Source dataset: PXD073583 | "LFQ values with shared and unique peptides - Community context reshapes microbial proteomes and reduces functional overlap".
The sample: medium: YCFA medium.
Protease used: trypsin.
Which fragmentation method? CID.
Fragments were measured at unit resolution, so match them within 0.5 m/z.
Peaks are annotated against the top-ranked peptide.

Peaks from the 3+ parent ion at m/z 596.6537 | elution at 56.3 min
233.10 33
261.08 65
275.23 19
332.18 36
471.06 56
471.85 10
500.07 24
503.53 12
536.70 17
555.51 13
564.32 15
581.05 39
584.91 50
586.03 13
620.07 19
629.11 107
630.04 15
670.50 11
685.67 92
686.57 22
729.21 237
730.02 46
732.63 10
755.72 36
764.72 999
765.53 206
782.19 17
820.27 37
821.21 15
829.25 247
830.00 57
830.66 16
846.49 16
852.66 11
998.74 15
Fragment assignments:
500.07  y9++
629.11  y11++ +EE
685.67  y12++ +L
729.21  y13++ +S
764.72  y14++ +A
829.25  y15++ +E
261.08  b2 +ME
332.18  b3 +A
233.10  a2
Likeliest peptide: MEASLEEPAILITDKK - confident, 99%
Modifications: none
Chemical formula: C78H134N18O27S
Precursor error: +0.3 ppm
Bond coverage: 6 of 15
Source protein: Chaperonin GroEL (groEL, A0A1M5YVS5)
Position in protein: 209-224
Protein's organism: Butyrivibrio fibrisolvens
Observed mass: 1786.939 Da